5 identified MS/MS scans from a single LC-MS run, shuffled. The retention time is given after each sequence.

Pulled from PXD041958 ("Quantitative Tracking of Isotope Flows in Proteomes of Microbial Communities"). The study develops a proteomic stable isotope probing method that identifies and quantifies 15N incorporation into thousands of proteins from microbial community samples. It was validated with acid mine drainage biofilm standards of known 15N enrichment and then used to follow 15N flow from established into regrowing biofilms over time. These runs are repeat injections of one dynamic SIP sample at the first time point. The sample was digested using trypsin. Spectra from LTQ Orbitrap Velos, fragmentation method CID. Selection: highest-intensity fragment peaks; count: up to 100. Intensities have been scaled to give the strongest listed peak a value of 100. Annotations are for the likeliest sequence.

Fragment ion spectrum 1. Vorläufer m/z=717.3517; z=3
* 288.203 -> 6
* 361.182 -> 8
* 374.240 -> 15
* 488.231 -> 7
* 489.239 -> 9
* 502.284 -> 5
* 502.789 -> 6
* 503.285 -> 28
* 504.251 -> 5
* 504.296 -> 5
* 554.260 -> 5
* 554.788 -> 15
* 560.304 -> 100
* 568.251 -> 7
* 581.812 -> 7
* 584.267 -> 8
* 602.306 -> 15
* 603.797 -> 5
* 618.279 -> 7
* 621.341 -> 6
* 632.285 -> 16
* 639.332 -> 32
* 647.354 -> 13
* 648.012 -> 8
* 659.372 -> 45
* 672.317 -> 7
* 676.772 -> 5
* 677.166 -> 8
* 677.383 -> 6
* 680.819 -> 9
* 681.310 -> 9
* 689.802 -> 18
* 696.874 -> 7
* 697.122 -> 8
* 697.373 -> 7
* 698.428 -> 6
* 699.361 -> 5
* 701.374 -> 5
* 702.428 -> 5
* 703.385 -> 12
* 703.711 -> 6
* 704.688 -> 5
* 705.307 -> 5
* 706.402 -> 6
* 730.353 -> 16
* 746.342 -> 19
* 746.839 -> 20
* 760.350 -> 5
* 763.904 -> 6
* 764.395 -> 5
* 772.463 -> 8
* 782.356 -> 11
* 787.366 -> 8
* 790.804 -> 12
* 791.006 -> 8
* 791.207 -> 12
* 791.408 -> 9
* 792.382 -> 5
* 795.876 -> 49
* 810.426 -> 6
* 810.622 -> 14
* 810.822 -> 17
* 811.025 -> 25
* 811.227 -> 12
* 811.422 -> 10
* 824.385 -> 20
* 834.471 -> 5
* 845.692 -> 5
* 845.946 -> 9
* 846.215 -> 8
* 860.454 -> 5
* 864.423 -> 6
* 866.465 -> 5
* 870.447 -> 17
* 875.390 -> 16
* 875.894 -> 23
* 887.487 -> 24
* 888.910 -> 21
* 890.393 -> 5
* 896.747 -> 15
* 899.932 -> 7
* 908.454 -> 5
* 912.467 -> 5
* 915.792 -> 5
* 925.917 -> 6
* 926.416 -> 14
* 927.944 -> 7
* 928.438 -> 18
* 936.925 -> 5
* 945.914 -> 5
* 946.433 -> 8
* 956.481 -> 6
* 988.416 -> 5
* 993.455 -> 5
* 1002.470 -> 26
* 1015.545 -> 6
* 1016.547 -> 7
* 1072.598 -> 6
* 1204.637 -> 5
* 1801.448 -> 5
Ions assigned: y3 at 374.240 | y4 at 503.285 | y5 at 560.304 | y6 at 659.372 | y7 at 772.463 | y8 at 887.487 | y9 at 1015.545 | y10^2+ at 581.812 | b10^2+ at 568.251 | b11^2+ at 632.285 | b12^2+ at 689.802 | b13^2+ at 746.342 | b14^2+ at 795.876 | b15^2+ at 824.385 | b16^2+ at 888.910 | b18^2+ at 1002.470 | y8-NH3 at 870.447 | b14-NH3^2+ at 787.366 | b17-H2O^2+ at 936.925 | b18-H2O^2+ at 993.455 | b13^2+ 13C at 746.839 | y9 13C at 1016.547
Assignment: IMHGFEAMAFQDLVGQ[+0.9840]NIK (90%)
Recorded at 93.5 min

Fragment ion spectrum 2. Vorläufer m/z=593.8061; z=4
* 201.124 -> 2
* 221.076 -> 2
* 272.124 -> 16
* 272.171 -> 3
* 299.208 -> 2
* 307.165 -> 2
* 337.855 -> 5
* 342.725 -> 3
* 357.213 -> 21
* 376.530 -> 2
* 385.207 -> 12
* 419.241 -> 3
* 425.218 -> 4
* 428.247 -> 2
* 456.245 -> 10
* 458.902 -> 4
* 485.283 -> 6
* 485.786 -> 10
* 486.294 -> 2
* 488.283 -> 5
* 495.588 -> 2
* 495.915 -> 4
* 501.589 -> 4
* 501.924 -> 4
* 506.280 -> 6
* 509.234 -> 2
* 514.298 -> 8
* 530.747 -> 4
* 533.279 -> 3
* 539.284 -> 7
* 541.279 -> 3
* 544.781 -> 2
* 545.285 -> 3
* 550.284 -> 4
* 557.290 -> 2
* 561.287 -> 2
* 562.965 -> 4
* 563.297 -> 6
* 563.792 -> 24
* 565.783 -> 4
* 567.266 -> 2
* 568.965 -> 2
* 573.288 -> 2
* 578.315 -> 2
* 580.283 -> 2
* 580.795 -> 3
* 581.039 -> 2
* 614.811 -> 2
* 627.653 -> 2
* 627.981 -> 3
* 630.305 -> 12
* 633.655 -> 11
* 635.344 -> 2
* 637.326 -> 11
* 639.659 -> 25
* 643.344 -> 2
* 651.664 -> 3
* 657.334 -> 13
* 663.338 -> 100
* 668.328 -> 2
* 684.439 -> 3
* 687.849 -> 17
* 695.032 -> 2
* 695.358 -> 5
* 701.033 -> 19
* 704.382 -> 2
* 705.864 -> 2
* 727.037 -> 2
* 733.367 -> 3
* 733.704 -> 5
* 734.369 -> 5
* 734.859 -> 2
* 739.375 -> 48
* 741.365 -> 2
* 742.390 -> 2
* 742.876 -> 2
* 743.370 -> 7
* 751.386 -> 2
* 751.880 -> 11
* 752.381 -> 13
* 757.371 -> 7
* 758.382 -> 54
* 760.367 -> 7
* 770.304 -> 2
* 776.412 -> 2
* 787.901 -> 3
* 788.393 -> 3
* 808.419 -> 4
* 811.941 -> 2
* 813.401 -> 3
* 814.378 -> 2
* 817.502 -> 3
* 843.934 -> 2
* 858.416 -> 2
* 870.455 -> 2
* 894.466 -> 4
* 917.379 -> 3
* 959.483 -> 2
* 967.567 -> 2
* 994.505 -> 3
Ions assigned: y5^2+ at 307.165 | y9^2+ at 506.280 | y9^3+ at 337.855 | y10^2+ at 563.792 | y11^2+ at 637.326 | y11^3+ at 425.218 | y12^2+ at 687.849 | y12^3+ at 458.902 | y13^2+ at 751.880 | y13^3+ at 501.589 | y14^2+ at 808.419 | y14^3+ at 539.284 | y15^2+ at 843.934 | y15^3+ at 562.965 | y16^2+ at 894.466 | y17^3+ at 639.659 | y18^2+ at 994.505 | y18^3+ at 663.338 | y19^3+ at 701.033 | y20^3+ at 739.375 | y21^3+ at 758.382 | b3 at 272.124 | b4 at 385.207 | b5 at 456.245 | b8 at 757.371 | b9 at 870.455 | b21^3+ at 733.367 | y6-NH3 at 695.358 | y13-H2O^2+ at 742.876 | y13-NH3^2+ at 743.370 | b7-H2O at 668.328 | a4 at 357.213 | a5 at 428.247 | y13^3+ 13C at 501.924 | y15^3+ 13C at 563.297 | b21^3+ 13C at 733.704 | y13^2+ 13C at 752.381
Assignment: VGDIAETAIQTFN[+0.9840]GNKVHLGMR (95%)
Recorded at 83.7 min

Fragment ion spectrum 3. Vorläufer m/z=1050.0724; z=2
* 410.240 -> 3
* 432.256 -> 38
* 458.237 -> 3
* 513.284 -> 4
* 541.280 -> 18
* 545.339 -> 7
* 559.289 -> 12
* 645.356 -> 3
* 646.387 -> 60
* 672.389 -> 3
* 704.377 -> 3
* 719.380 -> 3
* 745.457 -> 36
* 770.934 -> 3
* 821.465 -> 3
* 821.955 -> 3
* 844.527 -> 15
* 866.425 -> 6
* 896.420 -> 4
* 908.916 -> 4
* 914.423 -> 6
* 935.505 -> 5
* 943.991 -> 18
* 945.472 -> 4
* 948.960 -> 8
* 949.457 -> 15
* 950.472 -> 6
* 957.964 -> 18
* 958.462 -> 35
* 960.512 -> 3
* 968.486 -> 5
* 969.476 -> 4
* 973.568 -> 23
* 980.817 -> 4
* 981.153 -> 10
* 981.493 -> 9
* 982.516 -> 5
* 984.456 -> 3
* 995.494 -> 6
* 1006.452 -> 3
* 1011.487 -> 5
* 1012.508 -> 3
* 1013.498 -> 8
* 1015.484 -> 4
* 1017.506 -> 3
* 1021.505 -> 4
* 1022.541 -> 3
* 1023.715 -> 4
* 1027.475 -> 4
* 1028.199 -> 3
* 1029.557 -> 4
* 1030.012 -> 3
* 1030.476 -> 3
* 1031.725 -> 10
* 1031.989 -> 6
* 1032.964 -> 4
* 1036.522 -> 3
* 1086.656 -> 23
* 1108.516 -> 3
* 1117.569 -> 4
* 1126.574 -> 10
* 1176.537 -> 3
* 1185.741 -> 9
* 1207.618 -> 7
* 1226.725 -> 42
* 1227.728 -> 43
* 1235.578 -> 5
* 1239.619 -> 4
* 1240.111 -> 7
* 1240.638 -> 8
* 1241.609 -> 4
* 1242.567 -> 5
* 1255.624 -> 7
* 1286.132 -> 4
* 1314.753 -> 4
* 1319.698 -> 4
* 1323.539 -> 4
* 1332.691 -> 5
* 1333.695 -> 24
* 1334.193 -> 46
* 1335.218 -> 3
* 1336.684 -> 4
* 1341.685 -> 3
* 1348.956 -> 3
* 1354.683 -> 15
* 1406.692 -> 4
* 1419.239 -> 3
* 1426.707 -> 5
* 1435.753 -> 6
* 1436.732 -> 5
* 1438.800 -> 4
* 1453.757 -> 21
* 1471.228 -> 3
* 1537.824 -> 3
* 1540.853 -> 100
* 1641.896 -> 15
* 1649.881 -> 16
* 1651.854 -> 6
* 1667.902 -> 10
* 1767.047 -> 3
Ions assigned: y4 at 432.256 | y5 at 545.339 | y6 at 646.387 | y7 at 745.457 | y8 at 844.527 | y9 at 973.568 | y10 at 1086.656 | y11 at 1185.741 | y12 at 1314.753 | y14 at 1540.853 | y14^2+ at 770.934 | y15 at 1641.896 | y15^2+ at 821.465 | y18^2+ at 943.991 | b5 at 458.237 | b6 at 559.289 | b9 at 914.423 | b10 at 1013.498 | b11 at 1126.574 | b12 at 1255.624 | b13 at 1354.683 | b14 at 1453.757 | b16 at 1667.902 | b6-H2O at 541.280 | b9-H2O at 896.420 | b10-H2O at 995.494 | b13-H2O at 1336.684 | b14-H2O at 1435.753 | b14-NH3 at 1436.732 | b16-H2O at 1649.881
Assignment: VLGGMTPEQ[+0.9840]VIEVVTISGLR (99%)
Recorded at 113.4 min

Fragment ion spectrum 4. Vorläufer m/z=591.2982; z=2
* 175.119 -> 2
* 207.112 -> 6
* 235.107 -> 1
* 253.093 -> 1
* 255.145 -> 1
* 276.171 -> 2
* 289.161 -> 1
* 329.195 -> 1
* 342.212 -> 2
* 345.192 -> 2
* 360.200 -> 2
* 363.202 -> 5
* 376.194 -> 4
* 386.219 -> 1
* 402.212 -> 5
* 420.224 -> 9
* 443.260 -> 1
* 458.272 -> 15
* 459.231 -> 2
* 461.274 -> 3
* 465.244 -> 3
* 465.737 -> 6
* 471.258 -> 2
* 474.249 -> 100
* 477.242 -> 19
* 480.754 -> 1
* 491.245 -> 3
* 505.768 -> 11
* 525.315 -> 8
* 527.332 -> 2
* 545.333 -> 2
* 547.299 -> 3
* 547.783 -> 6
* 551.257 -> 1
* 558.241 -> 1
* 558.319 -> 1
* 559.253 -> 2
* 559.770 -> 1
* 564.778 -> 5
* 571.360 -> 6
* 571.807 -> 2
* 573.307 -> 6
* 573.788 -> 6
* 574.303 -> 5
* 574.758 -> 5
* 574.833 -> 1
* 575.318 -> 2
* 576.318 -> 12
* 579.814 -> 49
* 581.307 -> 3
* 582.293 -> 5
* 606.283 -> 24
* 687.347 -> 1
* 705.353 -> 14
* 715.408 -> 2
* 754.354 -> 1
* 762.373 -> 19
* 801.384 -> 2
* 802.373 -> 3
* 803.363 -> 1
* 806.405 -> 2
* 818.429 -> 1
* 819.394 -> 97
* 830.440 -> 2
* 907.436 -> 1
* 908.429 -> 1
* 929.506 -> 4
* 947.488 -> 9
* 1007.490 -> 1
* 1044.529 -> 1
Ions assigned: y1 at 175.119 | y2 at 289.161 | y3 at 376.194 | y5 at 606.283 | y7 at 762.373 | y8 at 819.394 | y9 at 947.488 | y9^2+ at 474.249 | y10^2+ at 547.783 | b2 at 235.107 | b3 at 363.202 | b4 at 420.224 | b5 at 477.242 | b6 at 576.318 | b7 at 705.353 | b8 at 806.405 | y8-H2O at 801.384 | y8-NH3 at 802.373 | y9-H2O^2+ at 465.244 | y9-NH3^2+ at 465.737 | b3-H2O at 345.192 | b4-H2O at 402.212 | b5-H2O at 459.231 | b7-H2O at 687.347 | a2 at 207.112 | prec-H2O^2+ at 582.293 | internal FK at 276.171 | internal KGGV at 342.212
Assignment: SFKGGVETSNR (99%)
Recorded at 32.0 min

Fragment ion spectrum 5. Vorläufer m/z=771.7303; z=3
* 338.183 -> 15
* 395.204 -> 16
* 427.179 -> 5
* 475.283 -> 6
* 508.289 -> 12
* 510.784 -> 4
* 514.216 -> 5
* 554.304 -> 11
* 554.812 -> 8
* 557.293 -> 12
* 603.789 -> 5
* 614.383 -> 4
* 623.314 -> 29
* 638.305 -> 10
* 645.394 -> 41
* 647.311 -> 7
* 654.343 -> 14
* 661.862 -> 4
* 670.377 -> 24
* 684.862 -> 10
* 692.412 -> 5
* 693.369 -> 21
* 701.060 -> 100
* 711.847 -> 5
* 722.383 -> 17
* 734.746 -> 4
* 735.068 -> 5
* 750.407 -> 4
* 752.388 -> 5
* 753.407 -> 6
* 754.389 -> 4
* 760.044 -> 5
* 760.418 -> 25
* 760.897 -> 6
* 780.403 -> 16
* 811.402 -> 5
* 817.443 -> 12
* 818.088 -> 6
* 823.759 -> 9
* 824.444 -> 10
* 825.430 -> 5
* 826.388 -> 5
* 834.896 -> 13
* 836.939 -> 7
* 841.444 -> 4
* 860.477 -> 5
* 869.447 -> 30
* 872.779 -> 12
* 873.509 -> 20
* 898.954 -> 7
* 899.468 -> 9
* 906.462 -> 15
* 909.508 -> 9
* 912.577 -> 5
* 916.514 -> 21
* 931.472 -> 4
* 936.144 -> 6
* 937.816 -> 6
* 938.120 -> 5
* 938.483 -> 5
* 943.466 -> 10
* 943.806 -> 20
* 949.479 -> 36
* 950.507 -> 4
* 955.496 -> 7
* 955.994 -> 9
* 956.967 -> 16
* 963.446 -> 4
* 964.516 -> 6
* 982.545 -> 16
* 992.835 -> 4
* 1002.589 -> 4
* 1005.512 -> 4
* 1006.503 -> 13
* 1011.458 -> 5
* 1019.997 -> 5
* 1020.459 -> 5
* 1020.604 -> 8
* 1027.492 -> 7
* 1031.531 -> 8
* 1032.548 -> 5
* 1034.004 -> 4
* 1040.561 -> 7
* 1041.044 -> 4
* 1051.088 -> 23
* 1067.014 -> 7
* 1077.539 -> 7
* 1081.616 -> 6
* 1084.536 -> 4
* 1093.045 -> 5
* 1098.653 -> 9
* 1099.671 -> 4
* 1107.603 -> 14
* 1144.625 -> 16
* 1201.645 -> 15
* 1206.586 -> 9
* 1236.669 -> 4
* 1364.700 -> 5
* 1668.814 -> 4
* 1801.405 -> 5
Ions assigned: y4 at 475.283 | y6 at 645.394 | y7 at 760.418 | y8 at 873.509 | y9^2+ at 510.784 | y10 at 1107.603 | y10^2+ at 554.304 | y11 at 1236.669 | y12^2+ at 654.343 | y18^2+ at 1005.512 | b5 at 693.369 | b6 at 780.403 | b8 at 1006.503 | b9 at 1077.539 | b10 at 1206.586 | b10^2+ at 603.789 | b11^2+ at 647.311 | b14 at 1668.814 | b14^2+ at 834.896 | b18^2+ at 1019.997 | b5-H2O^2+ at 338.183 | b11-H2O^2+ at 638.305 | b12-H2O^2+ at 711.847 | b14-NH3^2+ at 826.388 | b18-NH3^2+ at 1011.458 | internal PEAQ[+0.9840] at 427.179 | internal PEAQ[+0.9840]S at 514.216
Assignment: FREFISPEAQ[+0.9840]SFLDGLAEKK (99%)
Recorded at 91.6 min